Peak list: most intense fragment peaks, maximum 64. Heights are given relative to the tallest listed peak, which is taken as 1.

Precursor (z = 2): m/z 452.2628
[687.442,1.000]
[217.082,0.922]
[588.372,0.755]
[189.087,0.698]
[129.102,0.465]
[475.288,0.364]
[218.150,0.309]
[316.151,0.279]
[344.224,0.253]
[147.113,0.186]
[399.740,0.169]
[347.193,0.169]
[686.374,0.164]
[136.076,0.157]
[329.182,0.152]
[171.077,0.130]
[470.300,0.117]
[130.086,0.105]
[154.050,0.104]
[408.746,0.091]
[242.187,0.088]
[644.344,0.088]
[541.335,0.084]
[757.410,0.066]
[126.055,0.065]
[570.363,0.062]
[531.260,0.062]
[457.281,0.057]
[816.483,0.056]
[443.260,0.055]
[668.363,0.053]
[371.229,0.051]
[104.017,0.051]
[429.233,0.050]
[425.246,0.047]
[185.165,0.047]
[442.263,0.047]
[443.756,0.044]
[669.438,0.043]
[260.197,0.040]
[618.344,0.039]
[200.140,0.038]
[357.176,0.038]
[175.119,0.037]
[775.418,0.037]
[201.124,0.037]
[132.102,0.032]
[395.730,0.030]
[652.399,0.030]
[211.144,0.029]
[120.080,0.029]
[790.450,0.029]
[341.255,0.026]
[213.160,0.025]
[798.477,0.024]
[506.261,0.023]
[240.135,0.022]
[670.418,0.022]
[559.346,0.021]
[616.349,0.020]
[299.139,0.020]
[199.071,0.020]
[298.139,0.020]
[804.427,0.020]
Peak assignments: 129.102 y1-H2O; 130.086 y1-NH3; 147.113 y1; 185.165 internal VL-CO; 189.087 a2; 199.071 b2-H2O; 200.140 y2-H2O; 201.124 y2-NH3; 213.160 internal VL; 217.082 b2; 218.150 y2; 242.187 internal LK; 298.139 b3-H2O; 316.151 b3; 329.182 y3-H2O; 341.255 internal VLK; 344.224 y6++; 347.193 y3; 371.229 internal LKE; 399.740 y7-H2O++; 408.746 y7++; 429.233 b4; 443.260 parent-H2O++; 457.281 y4-H2O; 470.300 internal EVLK; 475.288 y4; 570.363 y5-H2O; 588.372 y5; 668.363 b6-H2O; 670.418 y6-NH3; 686.374 b6; 687.442 y6; 757.410 b7; 798.477 y7-H2O; 816.483 y7
What it could be:
1. SEVLKEAK (prob. 0.99)
Formula: C39H70N10O14 | Monoisotopic mass: 902.5073 Da | Mass error: +4.1 ppm | Matched intensity: 83% | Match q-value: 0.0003 | From protein: Large ribosomal subunit protein bL28 (rpmB, F0R9J4) | Protein positions: 65-72 | Stretches of unproven order: none

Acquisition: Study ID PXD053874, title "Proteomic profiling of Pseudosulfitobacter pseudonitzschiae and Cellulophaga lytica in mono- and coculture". The study's record names Cellulophaga lytica and Pseudosulfitobacter pseudonitzschiae. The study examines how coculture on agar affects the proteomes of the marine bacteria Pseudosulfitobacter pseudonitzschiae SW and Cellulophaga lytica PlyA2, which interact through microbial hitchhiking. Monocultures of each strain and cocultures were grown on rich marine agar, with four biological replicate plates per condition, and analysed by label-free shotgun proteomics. Sample details: material: cells from agar colonies; medium: RMAR agar (1.2% agar). The proteins underwent trypsin digestion. How were the spectra acquired? On Orbitrap Exploris 480, using HCD.